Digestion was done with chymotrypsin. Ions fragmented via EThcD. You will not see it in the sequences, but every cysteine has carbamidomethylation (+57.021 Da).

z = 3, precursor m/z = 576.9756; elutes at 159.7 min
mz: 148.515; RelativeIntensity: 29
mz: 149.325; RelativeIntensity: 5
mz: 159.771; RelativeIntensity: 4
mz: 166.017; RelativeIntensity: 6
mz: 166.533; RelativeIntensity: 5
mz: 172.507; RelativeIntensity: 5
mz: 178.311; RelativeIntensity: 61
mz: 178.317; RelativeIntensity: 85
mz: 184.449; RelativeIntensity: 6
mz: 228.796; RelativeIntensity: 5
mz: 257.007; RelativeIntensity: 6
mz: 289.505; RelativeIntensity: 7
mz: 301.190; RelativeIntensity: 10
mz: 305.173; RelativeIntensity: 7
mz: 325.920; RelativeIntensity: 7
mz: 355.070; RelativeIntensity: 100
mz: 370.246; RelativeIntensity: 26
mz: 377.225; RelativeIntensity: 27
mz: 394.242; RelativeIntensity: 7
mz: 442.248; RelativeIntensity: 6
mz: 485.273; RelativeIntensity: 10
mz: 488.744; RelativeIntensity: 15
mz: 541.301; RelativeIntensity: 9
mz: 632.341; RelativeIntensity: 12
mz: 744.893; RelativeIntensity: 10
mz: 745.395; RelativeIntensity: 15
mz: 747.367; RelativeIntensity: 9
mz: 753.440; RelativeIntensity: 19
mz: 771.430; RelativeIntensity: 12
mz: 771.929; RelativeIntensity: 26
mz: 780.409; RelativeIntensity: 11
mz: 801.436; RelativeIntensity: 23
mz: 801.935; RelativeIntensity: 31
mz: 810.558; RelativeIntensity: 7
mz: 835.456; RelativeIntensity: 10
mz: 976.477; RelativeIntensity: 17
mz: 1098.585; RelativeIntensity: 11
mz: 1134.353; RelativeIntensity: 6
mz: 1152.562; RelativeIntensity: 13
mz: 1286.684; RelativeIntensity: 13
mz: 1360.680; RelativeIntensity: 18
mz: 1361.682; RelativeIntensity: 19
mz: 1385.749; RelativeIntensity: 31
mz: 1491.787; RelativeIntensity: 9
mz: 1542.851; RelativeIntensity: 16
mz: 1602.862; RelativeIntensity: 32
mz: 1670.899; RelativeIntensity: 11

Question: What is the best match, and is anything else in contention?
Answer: [Gln->pyro-Glu]-QLKDFDFVPPVVRW 99%

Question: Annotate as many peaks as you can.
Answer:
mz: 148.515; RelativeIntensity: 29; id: n/a
mz: 149.325; RelativeIntensity: 5; id: n/a
mz: 159.771; RelativeIntensity: 4; id: n/a
mz: 166.017; RelativeIntensity: 6; id: n/a
mz: 166.533; RelativeIntensity: 5; id: n/a
mz: 172.507; RelativeIntensity: 5; id: n/a
mz: 178.311; RelativeIntensity: 61; id: n/a
mz: 178.317; RelativeIntensity: 85; id: n/a
mz: 184.449; RelativeIntensity: 6; id: n/a
mz: 228.796; RelativeIntensity: 5; id: n/a
mz: 257.007; RelativeIntensity: 6; id: n/a
mz: 289.505; RelativeIntensity: 7; id: n/a
mz: 301.190; RelativeIntensity: 10; id: n/a
mz: 305.173; RelativeIntensity: 7; id: n/a
mz: 325.920; RelativeIntensity: 7; id: n/a
mz: 355.070; RelativeIntensity: 100; id: n/a
mz: 370.246; RelativeIntensity: 26; id: c3
mz: 377.225; RelativeIntensity: 27; id: y6^2
mz: 394.242; RelativeIntensity: 7; id: n/a
mz: 442.248; RelativeIntensity: 6; id: n/a
mz: 485.273; RelativeIntensity: 10; id: c4
mz: 488.744; RelativeIntensity: 15; id: b8^2
mz: 541.301; RelativeIntensity: 9; id: n/a
mz: 632.341; RelativeIntensity: 12; id: c5
mz: 744.893; RelativeIntensity: 10; id: z12^2
mz: 745.395; RelativeIntensity: 15; id: z12^2+i
mz: 747.367; RelativeIntensity: 9; id: c6
mz: 753.440; RelativeIntensity: 19; id: y6
mz: 771.430; RelativeIntensity: 12; id: c13^2
mz: 771.929; RelativeIntensity: 26; id: n/a
mz: 780.409; RelativeIntensity: 11; id: n/a
mz: 801.436; RelativeIntensity: 23; id: z13^2
mz: 801.935; RelativeIntensity: 31; id: z13^2+i
mz: 810.558; RelativeIntensity: 7; id: n/a
mz: 835.456; RelativeIntensity: 10; id: n/a
mz: 976.477; RelativeIntensity: 17; id: b8
mz: 1098.585; RelativeIntensity: 11; id: z9
mz: 1134.353; RelativeIntensity: 6; id: n/a
mz: 1152.562; RelativeIntensity: 13; id: n/a
mz: 1286.684; RelativeIntensity: 13; id: c11
mz: 1360.680; RelativeIntensity: 18; id: z11
mz: 1361.682; RelativeIntensity: 19; id: z11+H
mz: 1385.749; RelativeIntensity: 31; id: c12
mz: 1491.787; RelativeIntensity: 9; id: n/a
mz: 1542.851; RelativeIntensity: 16; id: n/a
mz: 1602.862; RelativeIntensity: 32; id: z13+H
mz: 1670.899; RelativeIntensity: 11; id: n/a

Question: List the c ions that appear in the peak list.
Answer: c3, c4, c5, c6, c11, c12 and c13.

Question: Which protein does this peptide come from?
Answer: Complement C3 (C3, P01024), residues 1242 to 1255.

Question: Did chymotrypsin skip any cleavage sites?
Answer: Yes; the enzyme missed 3, after L2, F5 and F7.